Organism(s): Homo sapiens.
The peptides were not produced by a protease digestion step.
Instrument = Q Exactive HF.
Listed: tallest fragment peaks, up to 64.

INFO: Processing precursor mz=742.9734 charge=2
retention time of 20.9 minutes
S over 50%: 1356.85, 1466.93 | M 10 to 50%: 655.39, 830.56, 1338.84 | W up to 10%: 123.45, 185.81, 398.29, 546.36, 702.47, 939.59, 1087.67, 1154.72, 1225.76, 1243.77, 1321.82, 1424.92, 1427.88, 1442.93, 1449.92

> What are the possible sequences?
- KIRAADKRSKALK, 0.99

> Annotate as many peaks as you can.
b3 at 398.29; y5 at 546.36; b6 at 655.39; y6 at 702.47; y7 at 830.56; b8 at 939.59; y10 at 1087.67; b10 at 1154.72; b11 at 1225.76; y11 at 1243.77; b12-NH3 at 1321.82; b12 at 1338.84; y12 at 1356.85

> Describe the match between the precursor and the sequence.
By calculation the m/z is 742.9728, which means an error of +0.8 ppm.

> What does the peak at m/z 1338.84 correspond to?
m/z 1338.84 is due to b12, that is, the first 12 residues (KIRAADKRSKAL), charge 1+.